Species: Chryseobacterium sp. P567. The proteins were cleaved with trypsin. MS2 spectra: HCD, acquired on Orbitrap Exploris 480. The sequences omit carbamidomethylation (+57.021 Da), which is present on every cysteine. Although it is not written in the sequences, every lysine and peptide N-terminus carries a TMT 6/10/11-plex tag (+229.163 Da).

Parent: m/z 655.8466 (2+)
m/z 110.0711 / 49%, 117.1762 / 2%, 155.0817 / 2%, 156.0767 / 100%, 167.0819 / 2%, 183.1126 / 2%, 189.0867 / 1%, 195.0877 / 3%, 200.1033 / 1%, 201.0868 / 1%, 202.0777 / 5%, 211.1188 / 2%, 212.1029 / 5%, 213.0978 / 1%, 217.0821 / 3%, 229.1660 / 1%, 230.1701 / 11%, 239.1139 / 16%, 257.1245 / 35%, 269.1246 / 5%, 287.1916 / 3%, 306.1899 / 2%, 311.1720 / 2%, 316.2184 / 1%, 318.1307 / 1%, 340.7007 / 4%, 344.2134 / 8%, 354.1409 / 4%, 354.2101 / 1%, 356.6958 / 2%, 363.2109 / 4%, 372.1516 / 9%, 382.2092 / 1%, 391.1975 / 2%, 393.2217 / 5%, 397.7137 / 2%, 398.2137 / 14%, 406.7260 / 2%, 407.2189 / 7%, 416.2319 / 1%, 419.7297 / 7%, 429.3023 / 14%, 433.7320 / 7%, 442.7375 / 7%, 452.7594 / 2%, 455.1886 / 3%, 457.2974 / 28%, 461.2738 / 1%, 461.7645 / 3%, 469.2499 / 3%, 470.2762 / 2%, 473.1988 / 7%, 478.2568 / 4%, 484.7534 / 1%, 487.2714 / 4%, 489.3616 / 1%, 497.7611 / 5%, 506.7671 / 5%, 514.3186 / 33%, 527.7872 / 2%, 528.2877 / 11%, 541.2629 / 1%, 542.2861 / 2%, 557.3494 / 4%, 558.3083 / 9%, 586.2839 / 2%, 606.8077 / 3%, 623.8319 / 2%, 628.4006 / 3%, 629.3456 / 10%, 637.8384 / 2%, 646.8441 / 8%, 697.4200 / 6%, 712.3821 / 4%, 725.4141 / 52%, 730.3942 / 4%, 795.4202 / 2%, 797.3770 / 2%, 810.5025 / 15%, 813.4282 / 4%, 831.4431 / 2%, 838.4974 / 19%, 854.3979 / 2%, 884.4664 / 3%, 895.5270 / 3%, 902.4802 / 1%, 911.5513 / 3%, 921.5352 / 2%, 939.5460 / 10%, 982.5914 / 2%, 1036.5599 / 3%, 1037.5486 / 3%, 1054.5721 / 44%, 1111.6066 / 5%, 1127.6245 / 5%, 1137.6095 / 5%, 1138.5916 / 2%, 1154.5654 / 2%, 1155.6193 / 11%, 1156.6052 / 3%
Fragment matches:
ion	m/z
y1 +H	156.0767
y2 +T	257.1245
y3 +D	372.1516
y4 +T	473.1988
y5 +L	586.2839
y7 +PN	797.3770
y8 +G	854.3979
b1 +G	287.1916
b2 +G	344.2134
b3 +I	457.2974
b4 +G	514.3186
b6 +PN	725.4141
b7 +L	838.4974
b8 +T	939.5460
b9 +D	1054.5721
b10 +T	1155.6193
y2-18	239.1139
y3-18	354.1409
y4-18	455.1886
b8-18	921.5352
b9-18	1036.5599
b9-17	1037.5486
b10-18	1137.6095
b10-17	1138.5916
a2	316.2184
a3	429.3023
a6	697.4200
a7	810.5025
a8	911.5513
a10	1127.6245
precursor-18(2+)	646.8441
internal GP	155.0817
internal TD-28	189.0867
internal PN	212.1029
internal TD	217.0821
internal GPN	269.1246
internal TDT	318.1307
internal IGPN	382.2092
internal PNLTD	541.2629
H immonium	110.0711
whole tag	230.1701
Rank 1: GGIGPNLTDTH
Probability correct: 99%
Also possible: nothing close
Elemental formula: C53[13C]4H92N15[15N]O19
Calculated mass: 1309.6829 Da
Precursor error: -3.3 ppm
Explained intensity: 72%
Backbone bonds with an ion: 9 of 10
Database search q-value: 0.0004
Neutral mass: 1309.679 Da
Cleavage: one end was not made by the enzyme
Order taken from the database: P5-N6